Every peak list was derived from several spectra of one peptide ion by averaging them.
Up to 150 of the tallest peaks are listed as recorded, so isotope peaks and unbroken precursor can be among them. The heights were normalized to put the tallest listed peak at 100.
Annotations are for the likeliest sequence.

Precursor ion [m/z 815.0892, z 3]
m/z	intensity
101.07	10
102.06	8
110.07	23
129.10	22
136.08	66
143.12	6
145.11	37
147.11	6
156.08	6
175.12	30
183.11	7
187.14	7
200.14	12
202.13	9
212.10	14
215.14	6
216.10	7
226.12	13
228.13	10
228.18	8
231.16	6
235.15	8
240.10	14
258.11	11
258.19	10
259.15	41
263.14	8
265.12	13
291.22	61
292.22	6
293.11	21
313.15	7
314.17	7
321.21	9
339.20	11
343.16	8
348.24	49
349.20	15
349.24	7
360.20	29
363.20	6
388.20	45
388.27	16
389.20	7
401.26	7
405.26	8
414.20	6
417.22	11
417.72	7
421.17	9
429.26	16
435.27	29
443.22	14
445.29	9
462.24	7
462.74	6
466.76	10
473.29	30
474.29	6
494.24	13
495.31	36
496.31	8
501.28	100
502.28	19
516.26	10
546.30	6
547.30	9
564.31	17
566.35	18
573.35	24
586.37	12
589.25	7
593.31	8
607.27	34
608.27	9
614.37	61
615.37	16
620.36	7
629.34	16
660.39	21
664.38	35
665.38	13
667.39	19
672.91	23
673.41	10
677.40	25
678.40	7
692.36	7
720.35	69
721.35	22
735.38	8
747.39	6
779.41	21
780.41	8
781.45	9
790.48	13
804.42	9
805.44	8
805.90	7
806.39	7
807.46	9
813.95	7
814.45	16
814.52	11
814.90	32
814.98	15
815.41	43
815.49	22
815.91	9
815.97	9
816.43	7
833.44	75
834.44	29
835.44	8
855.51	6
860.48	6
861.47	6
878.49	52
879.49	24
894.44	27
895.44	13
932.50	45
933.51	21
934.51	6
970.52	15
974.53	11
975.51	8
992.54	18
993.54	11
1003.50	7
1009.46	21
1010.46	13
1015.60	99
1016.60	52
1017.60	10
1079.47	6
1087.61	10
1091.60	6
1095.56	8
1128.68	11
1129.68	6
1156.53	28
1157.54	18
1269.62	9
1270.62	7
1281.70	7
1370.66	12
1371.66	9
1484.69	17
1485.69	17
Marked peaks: 291.22 y(1) +K[iTRAQ4plex], 348.24 y(2) +G, 495.31 y(3) +F, 566.35 y(4) +A, 667.39 y(5) +T, 878.49 y(7) +PN, 992.54 y(8) +N, 1091.60 y(9) +V, 546.30 y(9)(2+), 259.15 b(1) +[iTRAQ4plex]-N, 360.20 b(2) +T, 607.27 b(4) +SC[Carbamidomethyl], 720.35 b(5) +I, 833.44 b(6) +I, 932.50 b(7) +V, 1095.56 b(8) +Y, 860.48 y(7)-H2O, 861.47 y(7)-NH3, 975.51 y(8)-NH3, 747.39 y(12)-H2O(2+), 589.25 b(4)-H2O, 231.16 a(1), 692.36 a(5), 805.44 a(6), 313.15 int. PNT, 421.17 int. YEQ, 101.07 imm. Q, 102.06 imm. E, 136.08 imm. Y, 145.11 intact tag, 292.22 y(1)+i, 349.24 y(2)+i, 496.31 y(3)+i, 608.27 b(4)+i, 721.35 b(5)+i, 834.44 b(6)+i, 835.44 b(6)+2i, 879.49 y(7)+i, 933.51 b(7)+i, 934.51 b(7)+2i, 993.54 y(8)+i
Best match: [iTRAQ4plex]-NTSC[Carbamidomethyl]IIVYEQVNPNTAFGK[iTRAQ4plex] - 99%
Modified residues: an iTRAQ 4-plex tag on the N-terminus, carbamidomethylation on C4 and an iTRAQ 4-plex tag on K19 | Theoretical neutral mass: 2442.2457 Da | Matched intensity: 35%

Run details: Origin (species): Plasmodium falciparum. Acquired with HCD fragmentation.